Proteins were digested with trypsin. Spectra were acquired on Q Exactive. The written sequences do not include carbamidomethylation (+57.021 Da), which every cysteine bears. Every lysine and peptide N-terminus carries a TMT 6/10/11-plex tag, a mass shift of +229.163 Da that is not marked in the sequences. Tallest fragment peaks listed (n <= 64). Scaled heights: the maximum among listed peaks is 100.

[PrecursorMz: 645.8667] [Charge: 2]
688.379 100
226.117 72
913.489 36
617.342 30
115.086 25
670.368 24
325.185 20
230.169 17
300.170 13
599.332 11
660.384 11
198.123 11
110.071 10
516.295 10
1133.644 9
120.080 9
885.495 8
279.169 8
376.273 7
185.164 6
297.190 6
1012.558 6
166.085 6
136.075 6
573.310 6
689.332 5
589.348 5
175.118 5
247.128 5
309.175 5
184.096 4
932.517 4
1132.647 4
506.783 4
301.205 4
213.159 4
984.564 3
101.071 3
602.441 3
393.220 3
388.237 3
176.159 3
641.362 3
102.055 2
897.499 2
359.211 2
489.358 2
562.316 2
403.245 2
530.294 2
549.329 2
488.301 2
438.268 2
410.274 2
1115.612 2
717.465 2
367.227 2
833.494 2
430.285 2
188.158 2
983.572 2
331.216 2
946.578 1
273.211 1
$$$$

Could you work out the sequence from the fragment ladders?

The precursor is at m/z 645.8667, its charge is 2+, and its neutral mass is 1289.719 Da.

b series, N-terminal residue first, counted from a proton (1.007):
b1 301.205: +300.198 = A with the terminal +229.16
b2 388.237: +87.032 = S
b3 516.295: +128.058 = Q
b4 617.342: +101.047 = T
b5 688.379: +71.037 = A
b7 913.489: +225.110 = a gap that may be P + Q (this step gives no order)
b8 1012.558: +99.069 = V
The gap from the last b ion to the whole peptide (MH+, less water) is 260.16, which corresponds to a gap that may be F + L/I (this step gives no order)

So far the sequence reads ASQTA<gap 225.110>V<gap 260.16>, with masses in place of the unread parts.

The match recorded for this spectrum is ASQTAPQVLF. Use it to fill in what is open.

225.110 = PQ (calculated 225.111)
260.16 = LF (calculated 260.152)
Total: 1289.718 Da calculated, 1289.719 Da from the precursor.

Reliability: very strong
Fragment assignments:
166.085	y1
279.169	y2
301.205	b1
388.237	b2
516.295	b3
617.342	b4
688.379	b5
913.489	b7
1012.558	b8
599.332	b4-H2O
670.368	b5-H2O
273.211	a1
488.301	a3
589.348	a4
660.384	a5
885.495	a7
984.564	a8
185.164	int VL-CO
198.123	int PQ-CO
213.159	int VL
226.117	int PQ
325.185	int PQV
438.268	int PQVL
101.071	immonium Q
120.080	immonium F
230.169	whole tag